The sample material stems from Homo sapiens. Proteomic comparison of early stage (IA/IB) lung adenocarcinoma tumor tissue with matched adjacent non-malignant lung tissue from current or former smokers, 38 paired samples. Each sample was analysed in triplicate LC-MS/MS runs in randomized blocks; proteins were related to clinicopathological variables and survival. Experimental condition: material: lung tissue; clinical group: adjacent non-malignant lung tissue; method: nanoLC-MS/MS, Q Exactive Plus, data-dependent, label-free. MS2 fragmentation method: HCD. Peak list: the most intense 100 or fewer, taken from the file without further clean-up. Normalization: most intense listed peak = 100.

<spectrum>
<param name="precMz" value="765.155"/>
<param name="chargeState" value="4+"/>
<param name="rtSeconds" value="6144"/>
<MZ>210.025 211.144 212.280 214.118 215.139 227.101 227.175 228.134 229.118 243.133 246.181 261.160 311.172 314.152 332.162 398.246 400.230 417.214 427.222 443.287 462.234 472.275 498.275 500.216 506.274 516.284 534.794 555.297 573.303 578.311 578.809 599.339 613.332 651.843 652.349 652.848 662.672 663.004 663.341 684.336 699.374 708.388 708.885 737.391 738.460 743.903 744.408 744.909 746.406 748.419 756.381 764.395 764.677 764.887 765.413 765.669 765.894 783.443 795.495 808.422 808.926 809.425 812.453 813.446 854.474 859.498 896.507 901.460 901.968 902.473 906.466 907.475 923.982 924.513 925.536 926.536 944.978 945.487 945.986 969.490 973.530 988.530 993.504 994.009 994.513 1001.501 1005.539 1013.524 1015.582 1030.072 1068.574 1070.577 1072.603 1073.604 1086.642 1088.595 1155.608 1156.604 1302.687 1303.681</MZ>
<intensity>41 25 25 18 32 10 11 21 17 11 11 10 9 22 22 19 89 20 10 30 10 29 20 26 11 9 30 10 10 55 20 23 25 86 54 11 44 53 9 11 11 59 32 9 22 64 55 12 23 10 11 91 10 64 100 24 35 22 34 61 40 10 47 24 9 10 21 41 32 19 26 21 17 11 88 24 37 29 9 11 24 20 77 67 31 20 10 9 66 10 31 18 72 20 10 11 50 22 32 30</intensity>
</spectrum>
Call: VNLKDELLFPSWEALFSGSEGPLKPGAR (99%)
Modified residues: none
Intensity explained: 63%
Neutral mass: 3056.591 Da
Residues whose order the peaks leave open: V1-N2, L3-E6, P22-K24, P25-R28
Labelled peaks: int. PL = 211.144 | b2 = 214.118 | int. EL-CO = 215.139 | int. LL = 227.175 | int. NL = 228.134 | int. EL = 243.133 | int. LF = 261.160 | int. FPS = 332.162 | y8++ = 398.246 | y4 = 400.230 | int. PSWE = 500.216 | y10++ = 506.274 | y11++ = 534.794 | y12++ = 578.311 | y12++ iso1 = 578.809 | y13++ = 651.843 | y13++ iso1 = 652.349 | y13++ iso2 = 652.848 | y19+++ = 662.672 | y19+++ iso1 = 663.004 | y19+++ iso2 = 663.341 | int. PSWEAL = 684.336 | b6 = 699.374 | y14++ = 708.388 | y14++ iso1 = 708.885 | y7 = 738.460 | y15++ = 743.903 | y15++ iso1 = 744.408 | y15++ iso2 = 744.909 | y8 = 795.495 | y16++ = 808.422 | y16++ iso1 = 808.926 | y16++ iso2 = 809.425 | b7 = 812.453 | y17++ = 901.460 | y17++ iso1 = 901.968 | y17++ iso2 = 902.473 | y9 = 924.513 | b8 = 925.536 | b8 iso1 = 926.536 | y18++ = 944.978 | y18++ iso1 = 945.487 | y18++ iso2 = 945.986 | y19++ = 993.504 | y19++ iso1 = 994.009 | y19++ iso2 = 994.513 | y11 = 1068.574 | b9 = 1072.603 | b9 iso1 = 1073.604 | y12 = 1155.608 | y12 iso1 = 1156.604 | y13 = 1302.687 | y13 iso1 = 1303.681